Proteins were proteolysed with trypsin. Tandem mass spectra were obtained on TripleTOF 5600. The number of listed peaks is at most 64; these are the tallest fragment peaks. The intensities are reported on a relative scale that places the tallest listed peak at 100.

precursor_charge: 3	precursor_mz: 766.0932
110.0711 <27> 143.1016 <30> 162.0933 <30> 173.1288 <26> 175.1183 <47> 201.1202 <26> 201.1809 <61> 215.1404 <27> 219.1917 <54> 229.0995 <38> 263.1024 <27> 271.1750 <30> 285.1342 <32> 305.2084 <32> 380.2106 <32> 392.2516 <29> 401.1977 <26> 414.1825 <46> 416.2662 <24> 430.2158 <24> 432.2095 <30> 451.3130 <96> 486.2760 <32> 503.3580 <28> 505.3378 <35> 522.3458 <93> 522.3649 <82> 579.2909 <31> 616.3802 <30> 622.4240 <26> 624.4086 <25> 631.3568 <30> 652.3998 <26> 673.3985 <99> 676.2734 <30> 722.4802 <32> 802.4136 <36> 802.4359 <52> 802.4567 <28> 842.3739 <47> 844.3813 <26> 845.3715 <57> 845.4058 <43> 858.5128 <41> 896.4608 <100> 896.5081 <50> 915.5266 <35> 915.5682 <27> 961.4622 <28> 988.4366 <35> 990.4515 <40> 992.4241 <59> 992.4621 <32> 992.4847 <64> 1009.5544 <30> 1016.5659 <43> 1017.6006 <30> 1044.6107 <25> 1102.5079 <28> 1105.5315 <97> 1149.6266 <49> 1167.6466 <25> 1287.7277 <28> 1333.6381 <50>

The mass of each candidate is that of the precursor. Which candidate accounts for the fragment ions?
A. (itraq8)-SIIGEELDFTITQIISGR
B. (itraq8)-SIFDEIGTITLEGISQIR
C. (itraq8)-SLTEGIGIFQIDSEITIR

Option B: (itraq8)-SIFDEIGTITLEGISQIR. Looking at matched b and y ions, we get 5 for A, 13 for B and 4 for C.

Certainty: firm, 99%
Peak assignments:
- 175.1183: y1 +R
- 416.2662: y3 +QI
- 616.3802: y5 +IS
- 673.3985: y6 +G
- 802.4359: y7 +E
- 915.5266: y8 +L
- 1016.5659: y9 +T
- 1287.7277: y12 +GTI
- 392.2516: b1 +(itraq8)-S
- 505.3378: b2 +I
- 652.3998: b3 +F
- 896.4608: b5 +DE
- 1009.5544: b6 +I
- 271.1750: y2-17
- 486.2760: y4-17
- 1149.6266: b8-18
- 624.4086: a3